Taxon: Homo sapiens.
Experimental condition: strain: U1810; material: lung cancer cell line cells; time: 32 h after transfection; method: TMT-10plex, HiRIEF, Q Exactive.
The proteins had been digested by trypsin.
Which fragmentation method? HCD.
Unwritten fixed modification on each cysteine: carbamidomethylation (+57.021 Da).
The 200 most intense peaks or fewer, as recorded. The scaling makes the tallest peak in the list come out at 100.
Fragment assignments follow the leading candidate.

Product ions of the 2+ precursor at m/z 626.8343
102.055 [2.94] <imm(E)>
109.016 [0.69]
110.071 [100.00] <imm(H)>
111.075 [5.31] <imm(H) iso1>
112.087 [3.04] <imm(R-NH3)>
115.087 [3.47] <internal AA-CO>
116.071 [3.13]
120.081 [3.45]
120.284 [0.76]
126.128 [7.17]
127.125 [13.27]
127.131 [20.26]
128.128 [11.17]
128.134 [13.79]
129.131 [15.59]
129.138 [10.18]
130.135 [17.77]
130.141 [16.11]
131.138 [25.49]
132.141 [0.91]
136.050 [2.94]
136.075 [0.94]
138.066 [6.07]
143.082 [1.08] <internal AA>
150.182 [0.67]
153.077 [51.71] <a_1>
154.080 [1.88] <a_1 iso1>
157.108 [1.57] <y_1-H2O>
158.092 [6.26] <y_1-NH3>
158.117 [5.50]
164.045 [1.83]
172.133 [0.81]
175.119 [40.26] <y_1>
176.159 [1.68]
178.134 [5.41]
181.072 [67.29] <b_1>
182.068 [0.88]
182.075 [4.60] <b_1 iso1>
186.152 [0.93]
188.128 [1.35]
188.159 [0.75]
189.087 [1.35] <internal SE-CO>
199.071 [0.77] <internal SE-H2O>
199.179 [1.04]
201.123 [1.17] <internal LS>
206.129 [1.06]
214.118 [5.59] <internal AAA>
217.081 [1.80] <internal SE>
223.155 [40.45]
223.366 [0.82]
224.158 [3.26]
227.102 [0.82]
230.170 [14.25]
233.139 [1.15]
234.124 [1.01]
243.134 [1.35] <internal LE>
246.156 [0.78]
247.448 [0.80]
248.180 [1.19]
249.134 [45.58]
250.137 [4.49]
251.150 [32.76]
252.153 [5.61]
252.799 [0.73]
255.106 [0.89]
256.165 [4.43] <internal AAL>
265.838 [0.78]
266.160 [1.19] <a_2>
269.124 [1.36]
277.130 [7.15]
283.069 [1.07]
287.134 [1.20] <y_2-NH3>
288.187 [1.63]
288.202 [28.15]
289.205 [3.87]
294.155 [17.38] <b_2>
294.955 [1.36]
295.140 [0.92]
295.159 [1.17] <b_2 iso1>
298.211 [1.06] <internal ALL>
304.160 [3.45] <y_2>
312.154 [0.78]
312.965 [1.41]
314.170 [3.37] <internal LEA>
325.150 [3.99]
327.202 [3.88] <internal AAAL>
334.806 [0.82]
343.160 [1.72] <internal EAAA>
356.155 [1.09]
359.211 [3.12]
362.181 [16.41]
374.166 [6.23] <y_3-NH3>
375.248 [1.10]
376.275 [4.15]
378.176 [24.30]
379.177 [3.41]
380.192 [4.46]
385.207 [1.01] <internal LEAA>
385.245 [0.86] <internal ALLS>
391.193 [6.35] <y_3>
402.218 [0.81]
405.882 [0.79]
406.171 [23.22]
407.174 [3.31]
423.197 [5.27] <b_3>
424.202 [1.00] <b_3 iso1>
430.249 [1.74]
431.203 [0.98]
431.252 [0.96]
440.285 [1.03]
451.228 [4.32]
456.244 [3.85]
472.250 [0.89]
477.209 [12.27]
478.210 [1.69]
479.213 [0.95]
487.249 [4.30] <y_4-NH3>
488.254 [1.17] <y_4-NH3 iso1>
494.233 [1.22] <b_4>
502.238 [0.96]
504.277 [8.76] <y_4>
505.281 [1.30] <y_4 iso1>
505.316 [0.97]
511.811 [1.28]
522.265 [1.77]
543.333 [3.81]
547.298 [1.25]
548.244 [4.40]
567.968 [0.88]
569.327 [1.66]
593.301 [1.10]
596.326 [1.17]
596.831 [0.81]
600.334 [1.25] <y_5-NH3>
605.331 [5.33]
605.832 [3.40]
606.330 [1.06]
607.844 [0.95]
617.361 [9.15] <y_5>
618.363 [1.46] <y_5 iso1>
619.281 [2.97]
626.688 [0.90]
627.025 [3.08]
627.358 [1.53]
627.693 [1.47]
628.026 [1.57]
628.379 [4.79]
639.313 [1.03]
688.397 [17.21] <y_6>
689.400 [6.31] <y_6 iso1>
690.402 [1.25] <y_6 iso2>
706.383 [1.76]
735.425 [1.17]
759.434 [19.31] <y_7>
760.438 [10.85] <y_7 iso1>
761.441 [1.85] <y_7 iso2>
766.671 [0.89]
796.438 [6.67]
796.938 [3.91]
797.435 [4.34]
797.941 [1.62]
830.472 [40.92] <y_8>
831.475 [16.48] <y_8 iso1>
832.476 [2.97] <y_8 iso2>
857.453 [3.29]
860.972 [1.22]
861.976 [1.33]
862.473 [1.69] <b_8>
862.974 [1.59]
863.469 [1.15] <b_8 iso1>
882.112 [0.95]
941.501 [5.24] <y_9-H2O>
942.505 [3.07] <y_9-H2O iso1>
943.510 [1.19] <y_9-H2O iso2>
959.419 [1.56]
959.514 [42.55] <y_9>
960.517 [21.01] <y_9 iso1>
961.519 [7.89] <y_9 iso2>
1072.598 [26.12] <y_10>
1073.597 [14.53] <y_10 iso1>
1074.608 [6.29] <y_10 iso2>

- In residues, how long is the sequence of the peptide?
  The peptide is 11 residues long.

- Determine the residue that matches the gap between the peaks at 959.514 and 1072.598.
  The distance between the peaks is 113.084, which fits the residue mass of leucine or isoleucine (L/I), 113.084.

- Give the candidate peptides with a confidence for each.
  [Carbamyl]-HLEAAALLSER
Certainty: 99%

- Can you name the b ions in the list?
  b1, b2, b3, b4 and b8.

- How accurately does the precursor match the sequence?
  Using the theoretical m/z of 626.8359, one obtains an error of -2.5 ppm.

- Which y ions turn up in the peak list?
  y1, y2, y3, y4, y5, y6, y7, y8, y9 and y10.